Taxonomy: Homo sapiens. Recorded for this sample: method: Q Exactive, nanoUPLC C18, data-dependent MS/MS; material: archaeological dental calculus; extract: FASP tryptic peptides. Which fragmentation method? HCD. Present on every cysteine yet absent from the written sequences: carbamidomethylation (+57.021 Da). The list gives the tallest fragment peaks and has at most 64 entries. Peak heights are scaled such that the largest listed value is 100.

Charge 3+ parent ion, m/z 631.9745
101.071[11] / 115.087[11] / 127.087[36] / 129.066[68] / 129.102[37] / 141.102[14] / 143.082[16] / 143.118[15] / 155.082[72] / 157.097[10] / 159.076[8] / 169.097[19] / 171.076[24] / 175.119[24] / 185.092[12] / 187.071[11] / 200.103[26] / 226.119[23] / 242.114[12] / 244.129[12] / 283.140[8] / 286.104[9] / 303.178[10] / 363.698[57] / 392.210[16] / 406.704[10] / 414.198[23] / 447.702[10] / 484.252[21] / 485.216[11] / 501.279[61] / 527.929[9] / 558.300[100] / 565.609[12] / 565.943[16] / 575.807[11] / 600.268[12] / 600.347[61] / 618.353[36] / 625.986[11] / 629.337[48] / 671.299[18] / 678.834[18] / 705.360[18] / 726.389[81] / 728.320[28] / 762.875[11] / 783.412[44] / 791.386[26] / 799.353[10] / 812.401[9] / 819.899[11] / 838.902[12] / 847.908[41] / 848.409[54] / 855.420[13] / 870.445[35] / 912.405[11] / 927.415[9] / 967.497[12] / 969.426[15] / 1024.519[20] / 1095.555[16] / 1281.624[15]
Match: AGAPGDKGESGPSGPAGPTGAR, probability 99%
Chemical formula: C77H124N26O30
Precursor mass error: +2.1 ppm
Matched intensity: 66%
Source protein: Collagen alpha-1(I) chain (COL1A1, P02452)
Order not shown by the fragments: A1-G2, P4-S10, P18-T19, G20-A21
Identified fragments: a2 (101.071), PG-CO internal (127.087), b2 (129.066), AP-CO internal (141.102), PG internal (155.082), PS-CO internal (157.097), TG internal (159.076), AP internal (169.097), y1 (175.119), PS internal (185.092), GE internal (187.071), b3 (200.103), GAP internal (226.119), SGP internal (242.114), DK internal (244.129), GAPG internal (283.140), y3 (303.178), y8^2 (363.698), y9^2 (392.210), y11^2 (484.252), y5 (501.279), y6 (558.300), y19^3 (565.609), y19^3 M+1 (565.943), y7 (629.337), y8 (726.389), y9 (783.412), y19-H2O^2 (838.902), y19^2 (847.908), y19^2 M+1 (848.409), y10 (870.445), b11 (927.415), y11 (967.497), y12 (1024.519)